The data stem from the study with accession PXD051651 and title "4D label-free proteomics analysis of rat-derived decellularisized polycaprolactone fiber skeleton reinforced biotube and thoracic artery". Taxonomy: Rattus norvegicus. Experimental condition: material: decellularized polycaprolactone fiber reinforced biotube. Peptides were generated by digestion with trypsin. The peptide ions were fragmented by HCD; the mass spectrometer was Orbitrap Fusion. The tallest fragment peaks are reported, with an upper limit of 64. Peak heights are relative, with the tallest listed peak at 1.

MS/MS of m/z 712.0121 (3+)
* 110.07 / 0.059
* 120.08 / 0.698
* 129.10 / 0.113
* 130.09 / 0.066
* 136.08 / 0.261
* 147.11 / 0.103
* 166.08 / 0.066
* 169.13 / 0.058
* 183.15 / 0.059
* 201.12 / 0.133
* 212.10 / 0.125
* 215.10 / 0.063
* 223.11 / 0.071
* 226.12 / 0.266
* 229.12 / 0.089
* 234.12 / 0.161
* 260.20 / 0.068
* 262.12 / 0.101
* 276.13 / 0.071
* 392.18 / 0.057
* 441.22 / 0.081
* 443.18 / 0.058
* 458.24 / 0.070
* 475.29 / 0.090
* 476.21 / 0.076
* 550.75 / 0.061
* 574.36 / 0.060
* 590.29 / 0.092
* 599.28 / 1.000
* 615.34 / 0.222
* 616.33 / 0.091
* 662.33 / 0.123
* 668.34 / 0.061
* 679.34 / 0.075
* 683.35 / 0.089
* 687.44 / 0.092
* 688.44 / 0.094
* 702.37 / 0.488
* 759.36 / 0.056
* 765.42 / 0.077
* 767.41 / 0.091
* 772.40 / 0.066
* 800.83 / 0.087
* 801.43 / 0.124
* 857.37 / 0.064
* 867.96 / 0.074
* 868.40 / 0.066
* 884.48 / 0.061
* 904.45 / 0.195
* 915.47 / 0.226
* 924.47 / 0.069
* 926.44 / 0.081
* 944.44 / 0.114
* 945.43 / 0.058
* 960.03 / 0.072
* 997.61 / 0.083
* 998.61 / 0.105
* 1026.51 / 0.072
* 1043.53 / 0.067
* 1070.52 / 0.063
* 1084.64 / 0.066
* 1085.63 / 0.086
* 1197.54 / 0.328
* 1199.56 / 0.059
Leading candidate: QMVVLEDEFQNVSPEELK (good)
Elemental formula: C93H148N22O33S
Calculated mass: 2133.0300 Da
Mass error: -7.3 ppm
Matched intensity: 32%
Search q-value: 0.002
Protein match: Glia maturation factor gamma (Gmfg, Q80T18)
Protein's organism: Rattus norvegicus
Order not fixed by the main ion series: Q1-V4, L5-E8, P14-E16
Annotation:
- Imm-F, 120.08
- y1-H2O, 129.10
- y1-NH3, 130.09
- y1, 147.11
- y2, 260.20
- b4-NH3, 441.22
- internal-SPEE, 443.18
- b4, 458.24
- y5, 615.34
- y6, 702.37
- y7, 801.43
- y8, 915.47
- b8, 944.44
- y9-NH3, 1026.51
- y9, 1043.53